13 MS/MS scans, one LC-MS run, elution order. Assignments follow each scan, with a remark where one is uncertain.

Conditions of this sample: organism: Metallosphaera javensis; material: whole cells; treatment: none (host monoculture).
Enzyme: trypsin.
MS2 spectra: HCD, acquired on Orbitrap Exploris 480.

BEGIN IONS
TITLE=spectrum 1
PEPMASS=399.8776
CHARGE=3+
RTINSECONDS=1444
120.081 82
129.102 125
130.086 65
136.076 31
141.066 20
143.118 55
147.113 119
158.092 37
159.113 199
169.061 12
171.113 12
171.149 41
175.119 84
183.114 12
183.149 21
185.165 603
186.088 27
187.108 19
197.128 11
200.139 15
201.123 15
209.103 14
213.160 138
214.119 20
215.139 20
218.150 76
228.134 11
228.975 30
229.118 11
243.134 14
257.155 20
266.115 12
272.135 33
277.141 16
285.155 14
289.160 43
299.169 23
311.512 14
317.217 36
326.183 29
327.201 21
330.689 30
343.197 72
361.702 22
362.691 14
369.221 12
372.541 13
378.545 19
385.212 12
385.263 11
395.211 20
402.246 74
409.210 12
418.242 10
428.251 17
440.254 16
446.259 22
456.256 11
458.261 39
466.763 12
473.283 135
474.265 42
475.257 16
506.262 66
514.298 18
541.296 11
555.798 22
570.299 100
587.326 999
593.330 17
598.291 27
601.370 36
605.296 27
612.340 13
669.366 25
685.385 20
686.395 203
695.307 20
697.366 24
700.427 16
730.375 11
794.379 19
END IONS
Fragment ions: y1 (147.113) | y2 (218.150) | y3 (317.217) | y3^2+ (159.113) | y4 (446.259) | y5 (593.330) | y8^2+ (506.262) | y9^2+ (555.798) | b2 (187.108) | b4 (458.261) | b5 (605.296) | y1-H2O (129.102) | y1-NH3 (130.086) | y2-H2O (200.139) | y2-NH3 (201.123) | y4-H2O (428.251) | y8-CH4SO^2+ (474.265) | b4-H2O (440.254) | b5-CH4SO (541.296) | precursor-CH4SO^3+ (378.545) | imm F (120.081)
Peptide: SVK(me)EM(ox)FEVAK
Probability: 65%
Competing matches: SVKE(me)M(ox)FEVAK, 20%
Too few site-determining ions to place the modification firmly.

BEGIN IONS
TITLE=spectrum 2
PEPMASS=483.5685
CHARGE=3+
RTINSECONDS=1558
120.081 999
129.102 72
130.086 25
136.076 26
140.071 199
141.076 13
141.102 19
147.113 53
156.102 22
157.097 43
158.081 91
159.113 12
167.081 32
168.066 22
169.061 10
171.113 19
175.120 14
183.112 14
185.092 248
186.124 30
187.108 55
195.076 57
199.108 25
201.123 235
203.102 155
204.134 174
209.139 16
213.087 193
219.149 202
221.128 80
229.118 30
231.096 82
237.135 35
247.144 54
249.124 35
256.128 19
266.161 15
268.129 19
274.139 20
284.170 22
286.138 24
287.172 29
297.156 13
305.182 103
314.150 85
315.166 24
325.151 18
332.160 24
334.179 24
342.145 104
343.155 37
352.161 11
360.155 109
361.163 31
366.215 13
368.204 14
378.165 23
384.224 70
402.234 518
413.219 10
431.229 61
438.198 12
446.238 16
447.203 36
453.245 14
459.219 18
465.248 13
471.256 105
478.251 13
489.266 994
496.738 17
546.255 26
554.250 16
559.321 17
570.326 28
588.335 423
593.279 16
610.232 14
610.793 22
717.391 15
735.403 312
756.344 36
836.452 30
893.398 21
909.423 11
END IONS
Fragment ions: y1 (147.113) | y2 (284.170) | y4 (478.251) | y5 (593.279) | y6 (756.344) | y7 (893.398) | y7^2+ (447.203) | y8^2+ (496.738) | y9^2+ (554.250) | y10^2+ (610.793) | b2 (229.118) | y1-H2O (129.102) | y1-NH3 (130.086) | y2-H2O (266.161) | a2 (201.123) | imm Y (136.076)
Peptide: DIIDVHYN(deam)GHHK
Probability: 90%
Backbone bonds with an ion: 9 of 11
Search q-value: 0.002

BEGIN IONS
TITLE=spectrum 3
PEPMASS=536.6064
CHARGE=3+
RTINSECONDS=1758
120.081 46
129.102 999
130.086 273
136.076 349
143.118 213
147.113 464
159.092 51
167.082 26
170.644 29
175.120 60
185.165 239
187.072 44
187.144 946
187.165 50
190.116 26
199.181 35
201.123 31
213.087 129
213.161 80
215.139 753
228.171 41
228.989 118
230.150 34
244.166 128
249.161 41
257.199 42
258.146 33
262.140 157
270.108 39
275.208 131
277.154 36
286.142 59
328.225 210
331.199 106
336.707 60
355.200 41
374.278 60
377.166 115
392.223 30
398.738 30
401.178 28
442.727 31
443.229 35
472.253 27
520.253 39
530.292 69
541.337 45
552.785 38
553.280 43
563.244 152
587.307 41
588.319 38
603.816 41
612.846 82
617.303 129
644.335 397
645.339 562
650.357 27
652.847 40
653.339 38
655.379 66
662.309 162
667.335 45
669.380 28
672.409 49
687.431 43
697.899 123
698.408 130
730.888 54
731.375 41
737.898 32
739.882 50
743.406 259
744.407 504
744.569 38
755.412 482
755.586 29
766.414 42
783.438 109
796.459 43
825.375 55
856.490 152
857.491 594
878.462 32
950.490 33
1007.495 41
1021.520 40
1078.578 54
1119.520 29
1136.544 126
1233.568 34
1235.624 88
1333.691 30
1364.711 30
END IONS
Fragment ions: y1 (147.113) | y2 (262.140) | y3 (377.166) | y4 (563.244) | y5 (662.309) | y6 (825.375) | b2 (213.161) | b5 (541.337) | b6 (655.379) | b7 (783.438) | b7^2+ (392.223) | y1-H2O (129.102) | y1-NH3 (130.086) | b7-NH3 (766.414) | a2 (185.165) | imm Y (136.076) | imm W (159.092)
Peptide: IVK(me)GENQYVWDDK
Probability: 65%
Competing matches: IVKGE(me)NQYVWDDK, 20%
Too few site-determining ions to place the modification firmly.

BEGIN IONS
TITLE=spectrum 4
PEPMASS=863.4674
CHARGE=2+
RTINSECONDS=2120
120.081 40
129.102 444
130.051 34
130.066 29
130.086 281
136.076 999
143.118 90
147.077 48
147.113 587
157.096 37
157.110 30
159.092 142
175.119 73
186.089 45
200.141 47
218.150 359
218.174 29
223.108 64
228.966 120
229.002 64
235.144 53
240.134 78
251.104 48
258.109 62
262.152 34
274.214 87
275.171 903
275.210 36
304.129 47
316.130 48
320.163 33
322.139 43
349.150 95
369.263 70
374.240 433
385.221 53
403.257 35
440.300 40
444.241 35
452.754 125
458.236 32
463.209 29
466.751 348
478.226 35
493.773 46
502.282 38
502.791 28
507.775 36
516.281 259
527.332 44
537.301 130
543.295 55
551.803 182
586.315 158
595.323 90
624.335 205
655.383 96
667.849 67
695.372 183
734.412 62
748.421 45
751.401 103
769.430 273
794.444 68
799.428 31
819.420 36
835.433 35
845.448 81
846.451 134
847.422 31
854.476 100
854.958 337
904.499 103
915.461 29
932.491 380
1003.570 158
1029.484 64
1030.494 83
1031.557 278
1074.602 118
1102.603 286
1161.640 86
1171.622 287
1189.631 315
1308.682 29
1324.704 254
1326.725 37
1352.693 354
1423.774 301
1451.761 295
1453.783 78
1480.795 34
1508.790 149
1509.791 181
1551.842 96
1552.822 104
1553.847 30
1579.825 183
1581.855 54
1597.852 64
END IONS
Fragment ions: y1 (147.113) | y2 (218.150) | y3 (275.171) | y4 (374.240) | y5 (537.301) | y6 (624.335) | y7 (695.372) | y8 (794.444) | b3 (369.263) | b4 (440.300) | b5 (527.332) | b6 (655.383) | b7 (769.430) | b8 (932.491) | b8^2+ (466.751) | b9 (1031.557) | b9^2+ (516.281) | b10 (1102.603) | b10^2+ (551.803) | b11 (1189.631) | b11^2+ (595.323) | b12 (1352.693) | b13 (1451.761) | b14 (1508.790) | b15 (1579.825) | y1-H2O (129.102) | y1-NH3 (130.086) | y2-H2O (200.141) | b8-NH3 (915.461) | b8-NH3^2+ (458.236) | b9-NH3^2+ (507.775) | b10-NH3^2+ (543.295) | b11-H2O (1171.622) | b11-H2O^2+ (586.315) | b12-H2O^2+ (667.849) | a8 (904.499) | a9 (1003.570) | a10 (1074.602) | a11 (1161.640) | a12 (1324.704) | a13 (1423.774) | a14 (1480.795) | precursor-NH3^2+ (854.958) | int(VG) (157.096) | int(SY-CO) (223.108) | int(SY) (251.104) | int(ASY-H2O) (304.129) | int(ASY) (322.139) | imm Y (136.076) | b14 isotope (1509.791)
Peptide: R(me)VVASQNYVASYVGAK
Probability: 85%
Backbone bonds with an ion: 13 of 15
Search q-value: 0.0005

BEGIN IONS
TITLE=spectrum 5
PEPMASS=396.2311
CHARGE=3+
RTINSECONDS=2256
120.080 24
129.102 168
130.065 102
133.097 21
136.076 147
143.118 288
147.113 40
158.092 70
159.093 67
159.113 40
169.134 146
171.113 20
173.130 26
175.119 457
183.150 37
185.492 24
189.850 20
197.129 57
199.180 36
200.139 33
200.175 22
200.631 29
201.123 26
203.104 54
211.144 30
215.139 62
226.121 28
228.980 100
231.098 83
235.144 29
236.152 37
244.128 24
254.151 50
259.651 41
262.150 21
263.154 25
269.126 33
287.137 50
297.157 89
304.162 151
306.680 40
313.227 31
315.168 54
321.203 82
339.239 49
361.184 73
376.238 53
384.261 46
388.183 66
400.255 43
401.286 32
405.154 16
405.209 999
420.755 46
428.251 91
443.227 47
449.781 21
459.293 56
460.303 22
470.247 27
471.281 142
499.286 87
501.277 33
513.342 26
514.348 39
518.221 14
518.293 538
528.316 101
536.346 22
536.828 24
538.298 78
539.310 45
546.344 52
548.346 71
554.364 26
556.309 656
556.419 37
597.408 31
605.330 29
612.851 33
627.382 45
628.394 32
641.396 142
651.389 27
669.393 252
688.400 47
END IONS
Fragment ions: nothing assigned
Peptide: unidentified

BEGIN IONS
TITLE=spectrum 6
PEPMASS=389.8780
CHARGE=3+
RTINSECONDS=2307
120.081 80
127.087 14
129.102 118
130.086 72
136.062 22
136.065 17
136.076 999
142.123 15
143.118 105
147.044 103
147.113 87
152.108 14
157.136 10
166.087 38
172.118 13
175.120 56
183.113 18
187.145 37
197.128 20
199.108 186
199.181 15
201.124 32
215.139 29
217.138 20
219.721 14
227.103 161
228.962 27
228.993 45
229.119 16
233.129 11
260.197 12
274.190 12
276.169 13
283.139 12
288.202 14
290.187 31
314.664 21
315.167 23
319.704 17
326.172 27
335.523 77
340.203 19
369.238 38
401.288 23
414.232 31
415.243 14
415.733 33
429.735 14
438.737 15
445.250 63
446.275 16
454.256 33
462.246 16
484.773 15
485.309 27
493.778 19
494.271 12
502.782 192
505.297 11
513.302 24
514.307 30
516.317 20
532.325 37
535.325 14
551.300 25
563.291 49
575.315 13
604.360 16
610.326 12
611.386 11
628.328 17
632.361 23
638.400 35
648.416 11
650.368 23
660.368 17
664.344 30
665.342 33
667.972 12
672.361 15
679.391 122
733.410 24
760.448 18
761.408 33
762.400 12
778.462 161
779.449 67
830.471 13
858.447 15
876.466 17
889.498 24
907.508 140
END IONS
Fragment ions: y1 (147.113) | y4 (532.325) | y5 (679.391) | y5^2+ (340.203) | y6 (778.462) | y7 (907.508) | y7^2+ (454.256) | y8^2+ (502.782) | y8^3+ (335.523) | y1-H2O (129.102) | y1-NH3 (130.086) | y7-H2O (889.498) | y7-H2O^2+ (445.250) | y8-H2O^2+ (493.778) | y8-NH3^2+ (494.271) | a2 (233.129) | int(PE-CO) (199.108) | int(EV-CO) (201.124) | int(PE) (227.103) | int(EV) (229.119) | int(FK(me)) (290.187) | int(PEV) (326.172) | int(VFK(me)G) (446.275) | imm F (120.081) | imm Y (136.076)
Peptide: YPEVFK(me)GWK
Probability: 85%
Backbone bonds with an ion: 6 of 8
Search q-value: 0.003

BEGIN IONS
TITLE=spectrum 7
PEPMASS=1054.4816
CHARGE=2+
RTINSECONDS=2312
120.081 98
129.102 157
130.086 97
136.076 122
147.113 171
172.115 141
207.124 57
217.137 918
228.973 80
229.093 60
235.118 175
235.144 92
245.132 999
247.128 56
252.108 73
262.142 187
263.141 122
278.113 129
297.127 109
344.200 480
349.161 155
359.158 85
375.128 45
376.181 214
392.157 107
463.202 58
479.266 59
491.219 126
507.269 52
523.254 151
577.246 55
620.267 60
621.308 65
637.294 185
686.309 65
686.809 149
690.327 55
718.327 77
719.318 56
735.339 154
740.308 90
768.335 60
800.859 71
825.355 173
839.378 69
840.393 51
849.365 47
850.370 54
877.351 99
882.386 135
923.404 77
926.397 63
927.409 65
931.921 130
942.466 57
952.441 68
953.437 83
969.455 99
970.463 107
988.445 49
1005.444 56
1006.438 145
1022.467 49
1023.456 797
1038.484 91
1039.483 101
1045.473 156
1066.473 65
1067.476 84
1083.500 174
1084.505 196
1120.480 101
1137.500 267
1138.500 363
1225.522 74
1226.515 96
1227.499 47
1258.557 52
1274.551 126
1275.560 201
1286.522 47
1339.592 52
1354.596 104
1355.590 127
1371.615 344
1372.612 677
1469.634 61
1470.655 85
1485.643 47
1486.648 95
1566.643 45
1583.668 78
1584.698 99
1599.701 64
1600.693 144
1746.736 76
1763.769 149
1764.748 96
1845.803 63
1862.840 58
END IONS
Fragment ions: y1 (147.113) | y2 (262.142) | y3 (376.181) | y4 (523.254) | y5 (637.294) | y6 (768.335) | y7 (825.355) | y8 (926.397) | y9 (1023.456) | y10 (1138.500) | y11 (1275.560) | y12 (1372.612) | y12^2+ (686.809) | y13 (1486.648) | y14 (1600.693) | y14^2+ (800.859) | y15 (1763.769) | y15^2+ (882.386) | y16 (1862.840) | y16^2+ (931.921) | y17^2+ (988.445) | b2 (245.132) | b3 (344.200) | b4 (507.269) | b5 (621.308) | b6 (735.339) | b8 (969.455) | b9 (1084.505) | b12 (1339.592) | b13 (1470.655) | b14 (1584.698) | b16 (1845.803) | b16^2+ (923.404) | y1-H2O (129.102) | y1-NH3 (130.086) | y3-NH3 (359.158) | y5-NH3 (620.267) | y9-H2O (1005.444) | y9-NH3 (1006.438) | y10-H2O (1120.480) | y12-H2O (1354.596) | y12-NH3 (1355.590) | y13-NH3 (1469.634) | y14-NH3 (1583.668) | y15-NH3 (1746.736) | b6-NH3 (718.327) | b8-NH3 (952.441) | b9-H2O (1066.473) | b9-NH3 (1067.476) | a2 (217.137) | a4 (479.266) | precursor-NH3^2+ (1045.473) | int(PH-CO) (207.124) | int(NN) (229.093) | int(PH) (235.118) | int(VY-CO) (235.144) | int(VY) (263.141) | int(YN) (278.113) | int(NPH) (349.161) | int(YNN) (392.157) | imm F (120.081) | imm Y (136.076) | b8-NH3 isotope (953.437) | b8 isotope (970.463)
Peptide: MIVYNNPHN(deam)PTGMNFNDK at M+1
Probability: 70%
Competing matches: MIVYNN(deam)PHNPTGMNFNDK at M+1, 20%

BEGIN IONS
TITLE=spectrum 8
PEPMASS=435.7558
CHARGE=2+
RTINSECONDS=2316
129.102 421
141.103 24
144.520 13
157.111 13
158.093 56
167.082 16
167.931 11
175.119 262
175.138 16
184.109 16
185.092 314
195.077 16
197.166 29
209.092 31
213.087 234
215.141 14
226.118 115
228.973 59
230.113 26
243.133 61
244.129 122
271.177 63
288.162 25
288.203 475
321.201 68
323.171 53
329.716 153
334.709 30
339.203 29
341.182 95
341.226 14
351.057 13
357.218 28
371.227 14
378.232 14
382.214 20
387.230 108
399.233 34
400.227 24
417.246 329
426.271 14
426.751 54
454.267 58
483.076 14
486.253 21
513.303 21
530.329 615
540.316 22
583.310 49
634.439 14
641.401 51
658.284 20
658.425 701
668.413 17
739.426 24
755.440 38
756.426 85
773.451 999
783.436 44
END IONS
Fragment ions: y1 (175.119) | y2 (288.203) | y3 (417.246) | y4 (530.329) | y5 (658.425) | y5^2+ (329.716) | y6 (773.451) | y6^2+ (387.230) | b2 (213.087) | b3 (341.182) | b4 (454.267) | b5 (583.310) | y1-NH3 (158.093) | y2-NH3 (271.177) | y3-H2O (399.233) | y4-NH3 (513.303) | y5-NH3 (641.401) | y5-NH3^2+ (321.201) | y6-H2O (755.440) | y6-NH3 (756.426) | b2-H2O (195.077) | b3-H2O (323.171) | a2 (185.092) | a4 (426.271) | precursor-H2O^2+ (426.751) | int(IE-CO) (215.141) | int(IE) (243.133) | int(DK) (244.129) | int(KIE) (371.227) | int(DKIE) (486.253)
Peptide: PDKIEIR
Probability: 99%
Backbone bonds with an ion: 6 of 6
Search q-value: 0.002

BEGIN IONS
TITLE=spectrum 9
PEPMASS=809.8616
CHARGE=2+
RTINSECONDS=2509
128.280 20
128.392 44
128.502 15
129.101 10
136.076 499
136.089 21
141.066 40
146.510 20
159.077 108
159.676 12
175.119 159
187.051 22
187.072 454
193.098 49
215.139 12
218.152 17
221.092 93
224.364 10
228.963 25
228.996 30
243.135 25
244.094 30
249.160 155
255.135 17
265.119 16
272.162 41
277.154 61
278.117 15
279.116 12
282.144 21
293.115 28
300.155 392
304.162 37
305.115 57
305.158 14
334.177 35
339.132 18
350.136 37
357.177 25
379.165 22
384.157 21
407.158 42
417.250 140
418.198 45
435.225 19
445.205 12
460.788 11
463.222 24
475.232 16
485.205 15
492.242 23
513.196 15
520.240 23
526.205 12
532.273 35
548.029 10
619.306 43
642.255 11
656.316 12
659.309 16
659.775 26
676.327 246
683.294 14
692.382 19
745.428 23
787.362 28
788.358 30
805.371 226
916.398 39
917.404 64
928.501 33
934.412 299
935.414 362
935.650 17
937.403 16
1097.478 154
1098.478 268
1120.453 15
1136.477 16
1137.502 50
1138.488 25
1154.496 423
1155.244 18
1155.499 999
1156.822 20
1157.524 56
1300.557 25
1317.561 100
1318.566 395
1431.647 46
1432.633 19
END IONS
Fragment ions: y1 (175.119) | y2 (304.162) | y3 (417.250) | y4 (532.273) | y5 (619.306) | y6 (676.327) | y7 (805.371) | y8 (934.412) | y9 (1097.478) | y10 (1154.496) | y11 (1317.561) | b2 (187.072) | b3 (300.155) | b4 (463.222) | b5 (520.240) | y7-H2O (787.362) | y8-H2O (916.398) | y10-H2O (1136.477) | b3-H2O (282.144) | b4-H2O (445.205) | a2 (159.077) | a3 (272.162) | a4 (435.225) | int(YG-CO) (193.098) | int(EL-CO) (215.139) | int(YG) (221.092) | int(EL) (243.135) | int(LY-CO) (249.160) | int(YE-CO) (265.119) | int(LY) (277.154) | int(YE) (293.115) | int(LYG) (334.177) | int(GYE) (350.136) | int(YGY) (384.157) | int(YGYE) (513.196) | imm Y (136.076) | y7-H2O isotope (788.358) | y8-H2O isotope (917.404) | y8 isotope (935.414) | y9 isotope (1098.478) | y10 isotope (1155.499) | y11 isotope (1318.566)
Peptide: GELYGYEEGSDLER at M+2
Probability: 65%
Competing matches: GELYGYEEGSDIER at M+2, 35%
I/L variants: identical fragment masses.

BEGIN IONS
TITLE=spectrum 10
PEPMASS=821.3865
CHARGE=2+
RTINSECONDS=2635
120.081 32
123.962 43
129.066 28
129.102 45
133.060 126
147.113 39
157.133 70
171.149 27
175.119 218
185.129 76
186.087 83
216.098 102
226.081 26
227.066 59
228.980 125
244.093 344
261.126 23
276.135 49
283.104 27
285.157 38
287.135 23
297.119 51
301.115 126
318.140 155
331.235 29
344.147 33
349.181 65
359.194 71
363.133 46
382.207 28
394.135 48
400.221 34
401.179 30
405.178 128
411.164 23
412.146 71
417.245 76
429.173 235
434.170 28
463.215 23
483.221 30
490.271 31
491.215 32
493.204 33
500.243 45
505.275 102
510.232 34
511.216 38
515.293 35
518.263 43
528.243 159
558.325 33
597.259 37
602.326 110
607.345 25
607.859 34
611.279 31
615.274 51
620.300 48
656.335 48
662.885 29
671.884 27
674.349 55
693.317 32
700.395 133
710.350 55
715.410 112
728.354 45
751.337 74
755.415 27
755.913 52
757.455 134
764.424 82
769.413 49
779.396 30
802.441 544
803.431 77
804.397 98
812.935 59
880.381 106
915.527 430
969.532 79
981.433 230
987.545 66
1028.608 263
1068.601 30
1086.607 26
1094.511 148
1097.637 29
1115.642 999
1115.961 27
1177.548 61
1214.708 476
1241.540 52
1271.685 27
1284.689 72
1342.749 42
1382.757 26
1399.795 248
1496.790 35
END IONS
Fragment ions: y1 (175.119) | y3 (349.181) | y5 (505.275) | y6 (620.300) | y7 (751.337) | y8 (880.381) | y9 (981.433) | y9^2+ (491.215) | y10 (1094.511) | y11 (1241.540) | b2 (185.129) | b4 (400.221) | y11-CH4SO (1177.548) | b4-H2O (382.207) | a2 (157.133)
Peptide: ALSQM(ox)LTEMDGVSSR at M+1
Probability: 90%
Backbone bonds with an ion: 10 of 14
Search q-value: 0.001

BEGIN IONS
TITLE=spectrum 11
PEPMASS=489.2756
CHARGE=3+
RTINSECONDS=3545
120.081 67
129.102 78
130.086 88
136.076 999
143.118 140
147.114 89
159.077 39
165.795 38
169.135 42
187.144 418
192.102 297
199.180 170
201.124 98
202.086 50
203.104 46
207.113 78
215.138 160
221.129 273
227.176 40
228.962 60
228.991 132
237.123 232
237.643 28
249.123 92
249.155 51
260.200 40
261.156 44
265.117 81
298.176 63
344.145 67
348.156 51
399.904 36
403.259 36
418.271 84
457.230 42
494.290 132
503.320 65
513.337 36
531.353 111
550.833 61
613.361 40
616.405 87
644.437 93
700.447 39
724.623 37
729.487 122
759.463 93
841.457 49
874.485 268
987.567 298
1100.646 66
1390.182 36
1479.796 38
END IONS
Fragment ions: y1 (147.114) | y3 (418.271) | y4 (531.353) | y5 (644.437) | y6 (759.463) | y7 (874.485) | y8 (987.567) | y8^2+ (494.290) | y9 (1100.646) | y9^2+ (550.833) | b2 (265.117) | y1-H2O (129.102) | y1-NH3 (130.086) | y3-NH3^2+ (201.124) | y4-H2O (513.337) | b3-H2O (348.156) | a2 (237.123) | int(TI-CO) (187.144) | int(II-CO) (199.180) | int(TT) (203.104) | int(TI) (215.138) | int(II) (227.176) | int(IDD) (344.145) | int(IIDD) (457.230) | imm Y (136.076)
Peptide: YTTIIDDILK(me)EK
Probability: 65%
Competing matches: YTTIIDDILKE(me)K, 20%
Too few site-determining ions to place the modification firmly.

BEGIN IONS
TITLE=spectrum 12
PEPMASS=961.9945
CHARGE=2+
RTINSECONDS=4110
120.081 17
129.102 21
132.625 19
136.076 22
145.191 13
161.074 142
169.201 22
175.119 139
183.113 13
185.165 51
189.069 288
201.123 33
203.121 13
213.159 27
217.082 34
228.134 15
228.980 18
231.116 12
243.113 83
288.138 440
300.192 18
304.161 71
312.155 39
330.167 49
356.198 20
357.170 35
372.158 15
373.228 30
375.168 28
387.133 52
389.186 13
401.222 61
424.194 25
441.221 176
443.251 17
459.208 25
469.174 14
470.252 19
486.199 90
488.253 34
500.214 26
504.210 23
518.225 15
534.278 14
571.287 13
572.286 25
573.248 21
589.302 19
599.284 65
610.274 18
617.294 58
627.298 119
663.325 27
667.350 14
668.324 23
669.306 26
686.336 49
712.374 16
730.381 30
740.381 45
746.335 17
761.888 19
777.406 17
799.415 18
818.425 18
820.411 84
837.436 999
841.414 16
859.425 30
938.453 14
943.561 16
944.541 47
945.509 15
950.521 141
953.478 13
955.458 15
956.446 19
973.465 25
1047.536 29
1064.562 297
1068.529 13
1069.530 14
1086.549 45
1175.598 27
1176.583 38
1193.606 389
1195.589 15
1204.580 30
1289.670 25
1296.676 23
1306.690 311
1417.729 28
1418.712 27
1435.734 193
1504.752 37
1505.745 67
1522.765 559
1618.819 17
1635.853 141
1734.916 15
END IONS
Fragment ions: nothing assigned
Peptide: not identified

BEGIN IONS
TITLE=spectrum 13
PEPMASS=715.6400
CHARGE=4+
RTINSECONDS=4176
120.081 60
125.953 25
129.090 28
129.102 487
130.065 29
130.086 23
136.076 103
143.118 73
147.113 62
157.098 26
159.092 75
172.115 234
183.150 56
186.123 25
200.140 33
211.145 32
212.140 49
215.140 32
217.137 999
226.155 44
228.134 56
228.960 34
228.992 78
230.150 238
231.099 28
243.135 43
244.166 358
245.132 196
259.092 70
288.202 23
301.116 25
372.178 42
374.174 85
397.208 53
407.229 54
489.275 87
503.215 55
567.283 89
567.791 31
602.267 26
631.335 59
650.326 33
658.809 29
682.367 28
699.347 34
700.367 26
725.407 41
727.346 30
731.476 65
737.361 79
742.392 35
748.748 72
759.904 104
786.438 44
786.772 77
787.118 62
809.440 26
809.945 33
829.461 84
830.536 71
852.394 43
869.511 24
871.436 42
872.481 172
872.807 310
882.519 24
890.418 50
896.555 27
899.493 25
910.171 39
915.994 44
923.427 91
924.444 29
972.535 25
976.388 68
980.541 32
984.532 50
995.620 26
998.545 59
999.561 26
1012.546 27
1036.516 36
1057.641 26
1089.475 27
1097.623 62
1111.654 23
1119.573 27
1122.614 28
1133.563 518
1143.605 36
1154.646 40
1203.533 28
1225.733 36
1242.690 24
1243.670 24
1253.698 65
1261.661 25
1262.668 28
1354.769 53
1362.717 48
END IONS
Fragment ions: y1 (147.113) | y2 (244.166) | y3 (407.229) | y5 (650.326) | y6 (737.361) | y7 (852.394) | y8 (923.427) | y9 (1036.516) | y10 (1133.563) | y10^2+ (567.283) | y11 (1261.661) | y11^2+ (631.335) | y12 (1362.717) | y14^2+ (759.904) | y15^2+ (809.440) | y18^2+ (915.994) | y19^2+ (972.535) | y22^2+ (1122.614) | y22^3+ (748.748) | y23^3+ (786.438) | y24^2+ (1243.670) | y24^3+ (829.461) | y25^3+ (872.481) | y26^3+ (910.171) | b2 (245.132) | b3 (374.174) | b4 (503.215) | b11 (1143.605) | b12 (1242.690) | b25^3+ (872.807) | y1-H2O (129.102) | y1-NH3 (130.086) | y2-H2O (226.155) | b9-NH3 (1012.546) | a2 (217.137) | int(GV) (157.098) | int(PL-CO) (183.150) | int(PL) (211.145) | int(SK(me)-H2O) (212.140) | int(IE-CO) (215.140) | int(LGG) (228.134) | int(SK(me)) (230.150) | int(EE-CO) (231.099) | int(IE) (243.135) | int(EE) (259.092) | int(IEE) (372.178) | int(PLAD) (397.208) | imm Y (136.076) | imm W (159.092) | y23^3+ isotope (786.772) | y15^2+ isotope (809.945) | y11 isotope (1262.668)
Peptide: MIEELASK(me)LGGVVGVTKPLADSGWYPK
Probability: 85%
Backbone bonds with an ion: 21 of 26
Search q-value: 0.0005